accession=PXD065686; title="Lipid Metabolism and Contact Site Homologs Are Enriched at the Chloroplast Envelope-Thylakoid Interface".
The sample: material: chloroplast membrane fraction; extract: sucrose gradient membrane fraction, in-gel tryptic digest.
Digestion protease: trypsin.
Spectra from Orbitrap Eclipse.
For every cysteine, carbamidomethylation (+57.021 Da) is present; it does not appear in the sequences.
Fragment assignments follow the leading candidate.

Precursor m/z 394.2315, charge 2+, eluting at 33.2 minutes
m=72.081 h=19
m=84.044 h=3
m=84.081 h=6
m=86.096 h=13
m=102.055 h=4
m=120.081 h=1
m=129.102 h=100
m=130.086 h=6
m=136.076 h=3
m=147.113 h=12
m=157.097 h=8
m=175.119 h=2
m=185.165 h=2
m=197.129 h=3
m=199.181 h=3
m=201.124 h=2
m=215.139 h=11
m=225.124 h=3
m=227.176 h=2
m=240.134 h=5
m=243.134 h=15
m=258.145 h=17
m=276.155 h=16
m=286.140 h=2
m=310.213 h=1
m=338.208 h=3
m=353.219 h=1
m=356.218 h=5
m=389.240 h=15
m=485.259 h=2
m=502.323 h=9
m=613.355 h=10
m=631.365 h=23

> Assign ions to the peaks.
72.081 is immonium V, 84.044 is immonium E-H2O, 84.081 is immonium K-NH3, 86.096 is immonium L/I, 102.055 is immonium E, 129.102 is a2, 130.086 is y1-NH3, 147.113 is y1, 157.097 is b2, 199.181 is internal LL-CO, 215.139 is internal EL-CO, 225.124 is internal EL-H2O, 227.176 is internal LL, 243.134 is internal EL, 258.145 is a3, 276.155 is y2, 286.140 is b3, 338.208 is internal ELL-H2O, 356.218 is internal ELL, 389.240 is y3, 485.259 is internal ELLE, 502.323 is y4, 613.355 is y5-H2O, 631.365 is y5

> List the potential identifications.
GVELLEK
Reliability: 99%

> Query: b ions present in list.
b2 and b3.

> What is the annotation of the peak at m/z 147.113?
The peak at m/z 147.113 is assigned to y1, which represents the last residue (K), charge 1+.

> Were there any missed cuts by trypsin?
No site was missed.

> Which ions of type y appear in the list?
y1, y2, y3, y4 and y5.